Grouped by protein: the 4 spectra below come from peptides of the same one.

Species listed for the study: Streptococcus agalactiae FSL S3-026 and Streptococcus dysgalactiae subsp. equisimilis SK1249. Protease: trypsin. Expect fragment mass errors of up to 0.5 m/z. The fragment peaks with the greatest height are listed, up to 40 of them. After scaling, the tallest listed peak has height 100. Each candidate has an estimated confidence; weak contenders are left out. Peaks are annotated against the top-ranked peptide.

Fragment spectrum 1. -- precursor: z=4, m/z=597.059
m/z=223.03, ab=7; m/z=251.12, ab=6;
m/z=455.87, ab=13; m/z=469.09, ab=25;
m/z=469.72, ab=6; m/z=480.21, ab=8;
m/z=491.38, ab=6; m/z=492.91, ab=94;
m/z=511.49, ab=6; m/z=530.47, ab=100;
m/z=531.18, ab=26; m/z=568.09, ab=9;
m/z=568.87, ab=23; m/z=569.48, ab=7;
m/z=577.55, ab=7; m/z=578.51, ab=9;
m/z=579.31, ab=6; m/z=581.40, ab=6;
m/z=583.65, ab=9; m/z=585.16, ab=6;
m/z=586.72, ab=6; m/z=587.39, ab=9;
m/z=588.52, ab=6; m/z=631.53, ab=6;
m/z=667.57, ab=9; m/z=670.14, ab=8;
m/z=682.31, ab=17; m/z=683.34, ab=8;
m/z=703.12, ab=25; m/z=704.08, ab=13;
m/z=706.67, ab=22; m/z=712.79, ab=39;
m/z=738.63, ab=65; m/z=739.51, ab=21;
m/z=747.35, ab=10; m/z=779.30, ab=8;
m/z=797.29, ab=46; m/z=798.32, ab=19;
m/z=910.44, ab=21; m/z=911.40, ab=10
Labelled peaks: y4 (480.21) | y6 (682.31) | y7 (797.29) | y8 (910.44) | y8++ (455.87) | y9++ (491.38) | y20+++ (712.79) | b2 (251.12) | b9++ (511.49) | b10++ (568.09) | b12++ (667.57) | b13++ (703.12) | b14++ (738.63) | y7-H2O (779.30) | a2 (223.03) | y6 M+1 (683.34) | y7 M+1 (798.32) | y8 M+1 (911.40)
Putative peptide: SYGIRPSFIIAQAALDSDFGEK
Match probability: 0.99
Not ruled out: none found

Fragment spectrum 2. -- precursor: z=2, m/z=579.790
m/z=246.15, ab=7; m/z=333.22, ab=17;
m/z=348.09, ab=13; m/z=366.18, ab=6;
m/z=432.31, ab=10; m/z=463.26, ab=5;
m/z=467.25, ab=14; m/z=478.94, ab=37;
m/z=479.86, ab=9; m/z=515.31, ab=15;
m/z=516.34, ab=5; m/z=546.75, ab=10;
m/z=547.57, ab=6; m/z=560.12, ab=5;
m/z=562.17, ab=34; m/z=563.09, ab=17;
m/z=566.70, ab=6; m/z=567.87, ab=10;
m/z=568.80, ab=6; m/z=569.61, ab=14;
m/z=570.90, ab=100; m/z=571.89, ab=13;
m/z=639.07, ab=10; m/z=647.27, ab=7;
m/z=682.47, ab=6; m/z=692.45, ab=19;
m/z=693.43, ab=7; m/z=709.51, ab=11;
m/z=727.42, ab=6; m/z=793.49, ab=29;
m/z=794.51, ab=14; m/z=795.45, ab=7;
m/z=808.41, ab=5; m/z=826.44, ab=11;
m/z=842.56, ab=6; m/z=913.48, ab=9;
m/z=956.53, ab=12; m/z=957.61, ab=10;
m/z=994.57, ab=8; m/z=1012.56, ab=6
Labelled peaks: y2 (246.15) | y3 (333.22) | y4 (432.31) | y6 (692.45) | y7 (793.49) | y8 (956.53) | y8++ (478.94) | b3 (366.18) | b4 (467.25) | b6 (727.42) | b7 (826.44) | b8 (913.48) | b9 (1012.56) | b3-H2O (348.09) | b7-H2O (808.41) | b9-H2O (994.57) | precursor-H2O++ (570.90) | y6 M+1 (693.43) | y7 M+1 (794.51)
Putative peptide: DSYTIM(ox)VSVK
Match probability: 0.99
Not ruled out: none found

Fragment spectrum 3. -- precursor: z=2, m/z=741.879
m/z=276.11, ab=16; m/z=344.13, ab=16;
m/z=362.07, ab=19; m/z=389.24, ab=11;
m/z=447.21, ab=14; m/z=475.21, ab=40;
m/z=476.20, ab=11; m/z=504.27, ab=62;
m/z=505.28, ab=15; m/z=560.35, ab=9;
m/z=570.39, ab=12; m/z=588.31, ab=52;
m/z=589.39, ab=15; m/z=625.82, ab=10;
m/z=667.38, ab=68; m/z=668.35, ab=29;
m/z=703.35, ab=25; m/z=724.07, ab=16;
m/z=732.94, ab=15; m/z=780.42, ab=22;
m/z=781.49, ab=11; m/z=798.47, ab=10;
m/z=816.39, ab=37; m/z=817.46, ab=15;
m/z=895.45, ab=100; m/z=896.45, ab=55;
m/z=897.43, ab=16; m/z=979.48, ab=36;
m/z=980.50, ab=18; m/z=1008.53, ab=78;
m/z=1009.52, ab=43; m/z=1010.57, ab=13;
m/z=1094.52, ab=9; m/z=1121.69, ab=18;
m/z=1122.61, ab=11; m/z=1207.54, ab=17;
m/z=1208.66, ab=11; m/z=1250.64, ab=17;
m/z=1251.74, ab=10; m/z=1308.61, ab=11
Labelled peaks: y2 (276.11) | y3 (389.24) | y4 (504.27) | y5 (667.38) | y6 (780.42) | y7 (895.45) | y8 (1008.53) | y9 (1121.69) | y10 (1250.64) | y10++ (625.82) | b3 (362.07) | b4 (475.21) | b5 (588.31) | b6 (703.35) | b7 (816.39) | b8 (979.48) | b9 (1094.52) | b10 (1207.54) | b11 (1308.61) | b3-H2O (344.13) | b5-H2O (570.39) | b7-H2O (798.47) | a4 (447.21) | a5 (560.35) | precursor-H2O++ (732.94) | b4 M+1 (476.20) | y4 M+1 (505.28) | b5 M+1 (589.39) | y5 M+1 (668.35) | y6 M+1 (781.49) | b7 M+1 (817.46) | y7 M+1 (896.45) | b8 M+1 (980.50) | y8 M+1 (1009.52) | y9 M+1 (1122.61) | b10 M+1 (1208.66) | y10 M+1 (1251.74)
Putative peptide: MTEIIDLYDLTR
Match probability: 0.99
Not ruled out: none found

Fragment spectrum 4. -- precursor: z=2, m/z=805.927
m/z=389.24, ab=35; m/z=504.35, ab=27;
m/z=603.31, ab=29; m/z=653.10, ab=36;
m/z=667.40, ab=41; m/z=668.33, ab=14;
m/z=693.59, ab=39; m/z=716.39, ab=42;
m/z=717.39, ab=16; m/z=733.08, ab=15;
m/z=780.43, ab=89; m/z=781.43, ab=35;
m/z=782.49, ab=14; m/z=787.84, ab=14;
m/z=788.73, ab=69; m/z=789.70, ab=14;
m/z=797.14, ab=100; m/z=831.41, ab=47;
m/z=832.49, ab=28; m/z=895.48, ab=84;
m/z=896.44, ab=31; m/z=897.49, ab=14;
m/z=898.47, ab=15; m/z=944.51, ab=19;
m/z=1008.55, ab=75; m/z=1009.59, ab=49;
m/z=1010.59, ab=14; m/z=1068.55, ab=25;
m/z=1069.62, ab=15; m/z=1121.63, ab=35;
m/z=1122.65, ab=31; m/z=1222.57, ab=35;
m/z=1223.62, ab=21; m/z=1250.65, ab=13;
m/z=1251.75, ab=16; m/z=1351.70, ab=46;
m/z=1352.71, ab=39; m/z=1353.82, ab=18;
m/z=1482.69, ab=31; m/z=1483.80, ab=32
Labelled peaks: y3 (389.24) | y4 (504.35) | y5 (667.40) | y6 (780.43) | y7 (895.48) | y8 (1008.55) | y9 (1121.63) | y10 (1250.65) | y11 (1351.70) | y12 (1482.69) | b5 (603.31) | b6 (716.39) | b7 (831.41) | b8 (944.51) | b10 (1222.57) | y12-H2O++ (733.08) | precursor-H2O++ (797.14) | y5 M+1 (668.33) | b6 M+1 (717.39) | y6 M+1 (781.43) | b7 M+1 (832.49) | y7 M+1 (896.44) | y8 M+1 (1009.59) | y9 M+1 (1122.65) | b10 M+1 (1223.62) | y11 M+1 (1352.71) | y12 M+1 (1483.80)
Putative peptide: KMTEIIDLYDLTR
Match probability: 0.99
Not ruled out: none found

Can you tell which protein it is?
Glucosaminidase domain-containing protein (lytG, R4Z8D7, Streptococcus agalactiae).

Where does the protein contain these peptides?
SYGIRPSFIIAQAALDSDFGEK (61-82), DSYTIMVSVK (144-153), KMTEIIDLYDLTR (176-188), MTEIIDLYDLTR (177-188).

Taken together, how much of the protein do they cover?
24% coverage, from 45 of 191 residues.